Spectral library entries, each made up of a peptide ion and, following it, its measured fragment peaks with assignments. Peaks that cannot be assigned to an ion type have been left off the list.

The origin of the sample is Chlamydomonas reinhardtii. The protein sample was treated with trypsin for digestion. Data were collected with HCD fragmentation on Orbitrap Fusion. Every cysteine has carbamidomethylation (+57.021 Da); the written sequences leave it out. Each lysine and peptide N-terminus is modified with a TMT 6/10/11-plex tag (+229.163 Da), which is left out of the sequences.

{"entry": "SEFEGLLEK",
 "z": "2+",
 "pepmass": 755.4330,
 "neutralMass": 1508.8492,
 "peak_list": [[230.171, 999, "cleaved tag"], [289.209, 62, "a1"], [317.202, 224, "b1"], [376.276, 685, "y1"], [418.249, 137, "a2"], [446.245, 482, "b2"], [487.311, 43, "y2-H2O"], [505.319, 362, "y2"], [565.324, 92, "a3"], [593.310, 248, "b3"], [618.405, 437, "y3"], [694.363, 159, "a4"], [722.357, 644, "b4"], [731.486, 124, "y4"], [746.427, 602, "parent-H2O^2"], [779.380, 398, "b5"], [788.511, 679, "y5"], [864.466, 184, "a6"], [892.463, 593, "b6"], [899.543, 45, "y6-H2O"], [917.547, 341, "y6"], [1005.546, 425, "b7"], [1064.620, 440, "y7"], [1134.592, 554, "b8"], [1193.661, 252, "y8"]]}
ID confidence: 99%

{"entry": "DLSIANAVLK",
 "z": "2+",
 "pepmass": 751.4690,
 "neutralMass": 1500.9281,
 "peak_list": [[230.171, 873, "cleaved tag"], [345.197, 675, "b1"], [376.276, 999, "y1"], [430.287, 162, "a2"], [458.283, 411, "b2"], [489.361, 700, "y2"], [517.322, 87, "a3"], [527.304, 82, "b3-H2O"], [545.314, 735, "b3"], [588.429, 378, "y3"], [630.404, 164, "a4"], [640.394, 129, "b4-H2O"], [658.399, 643, "b4"], [729.438, 628, "b5"], [742.470, 529, "parent-H2O^2"], [742.965, 938, "parent-NH3^2"], [756.477, 69, "y5-NH3"], [773.512, 525, "y5"], [815.485, 81, "a6"], [843.481, 527, "b6"], [844.550, 916, "y6"], [914.518, 733, "b7"], [957.630, 252, "y7"], [1013.587, 758, "b8"], [1044.664, 452, "y8"], [1126.674, 427, "b9"], [1157.747, 308, "y9"]]}
ID confidence: 99%

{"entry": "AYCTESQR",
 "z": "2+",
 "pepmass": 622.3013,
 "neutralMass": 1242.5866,
 "peak_list": [[112.087, 68, "immonium R-NH3"], [136.076, 41, "immonium Y"], [158.093, 121, "y1-NH3"], [175.119, 701, "y1"], [216.098, 110, "int. SQ"], [230.171, 525, "cleaved tag"], [273.213, 231, "a1"], [286.150, 131, "y2-NH3"], [301.208, 464, "b1"], [303.177, 95, "y2"], [373.185, 166, "y3-NH3"], [390.210, 616, "y3"], [436.277, 93, "a2"], [464.272, 261, "b2"], [519.257, 70, "y4"], [596.307, 98, "a3"], [613.298, 327, "parent-H2O^2"], [620.303, 151, "y5"], [624.303, 402, "b3"], [697.358, 106, "a4"], [707.342, 100, "b4-H2O"], [725.352, 406, "b4"], [780.333, 288, "y6"], [826.399, 309, "a5"], [836.384, 71, "b5-H2O"], [854.394, 999, "b5"], [913.432, 97, "a6"], [923.418, 146, "b6-H2O"], [941.427, 400, "b6"], [943.396, 602, "y7"], [1051.468, 62, "b7-H2O"]]}
ID confidence: 99%